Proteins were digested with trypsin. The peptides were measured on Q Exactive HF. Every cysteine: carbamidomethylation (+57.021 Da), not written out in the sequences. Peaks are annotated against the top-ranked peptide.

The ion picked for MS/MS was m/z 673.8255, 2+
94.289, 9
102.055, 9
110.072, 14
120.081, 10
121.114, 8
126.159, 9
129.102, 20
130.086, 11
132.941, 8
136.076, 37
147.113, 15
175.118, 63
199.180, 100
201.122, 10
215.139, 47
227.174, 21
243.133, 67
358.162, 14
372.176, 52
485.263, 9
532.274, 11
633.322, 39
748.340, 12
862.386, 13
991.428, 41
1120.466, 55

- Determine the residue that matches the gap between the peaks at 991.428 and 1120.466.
  Peak-to-peak difference 129.038; matches glutamate (E), residue mass 129.043.

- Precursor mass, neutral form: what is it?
  Computed: 1345.636 Da. Method: (m/z − 1.00728) × 2.

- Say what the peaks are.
  E immonium at 102.055, y1 at 175.118, a2 at 199.180, TL internal at 215.139, b2 at 227.174, LE internal at 243.133, LED internal at 358.162, LEE internal at 372.176, b4 at 485.263, y4 at 532.274, y5 at 633.322, y6 at 748.340, y7 at 862.386, y8 at 991.428, y9 at 1120.466

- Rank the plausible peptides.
  ILEENDTLEDR, probability 99%

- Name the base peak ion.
  At m/z 199.180: a2, corresponding to the first 2 residues (IL), charge 1+, minus CO.

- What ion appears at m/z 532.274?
  At m/z 532.274: y4, corresponding to the last 4 residues (LEDR), charge 1+.

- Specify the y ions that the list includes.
  y1, y4, y5, y6, y7, y8 and y9.

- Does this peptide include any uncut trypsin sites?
  No.